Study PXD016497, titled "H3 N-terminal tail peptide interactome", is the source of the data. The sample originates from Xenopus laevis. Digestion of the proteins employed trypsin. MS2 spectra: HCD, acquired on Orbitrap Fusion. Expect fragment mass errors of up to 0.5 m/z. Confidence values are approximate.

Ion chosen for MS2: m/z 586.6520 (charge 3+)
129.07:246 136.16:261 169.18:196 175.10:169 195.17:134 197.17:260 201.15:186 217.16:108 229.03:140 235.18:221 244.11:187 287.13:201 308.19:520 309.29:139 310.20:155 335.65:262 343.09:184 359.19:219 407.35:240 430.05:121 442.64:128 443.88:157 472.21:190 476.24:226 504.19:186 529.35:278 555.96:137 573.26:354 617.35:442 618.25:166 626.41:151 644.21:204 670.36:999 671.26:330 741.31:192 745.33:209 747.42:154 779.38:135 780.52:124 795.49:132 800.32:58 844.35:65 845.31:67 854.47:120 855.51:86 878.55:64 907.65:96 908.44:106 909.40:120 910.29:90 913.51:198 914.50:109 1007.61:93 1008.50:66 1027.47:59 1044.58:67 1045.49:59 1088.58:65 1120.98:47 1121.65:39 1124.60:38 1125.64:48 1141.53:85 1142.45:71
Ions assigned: 169.18 a2 | 175.10 y1 | 197.17 b2 | 287.13 y5²⁺ | 310.20 b3 | 335.65 y6²⁺ | 407.35 b4 | 476.24 y4 | 504.19 b5 | 573.26 y5 | 617.35 b6 | 618.25 b6 M+1 | 670.36 y6 | 671.26 y6 M+1 | 913.51 y8 | 914.50 y8 M+1 | 1027.47 y9-NH3 | 1044.58 y9 | 1088.58 b10 | 1124.60 y10-NH3 | 1141.53 y10 | 1142.45 y10 M+1
Sequence: PVIPPIPMNEPPPGFR, near certain
PTMs: none; Molecular formula: C83H128N20O20S; Calculated mass: 1756.9334 Da; Error: +0.4 ppm; Intensity explained: 45%; Taxon: Xenopus laevis; Cleavage: one end was not made by the enzyme; Residues the ladder does not order: P1-V2, N9-E10, P13-F15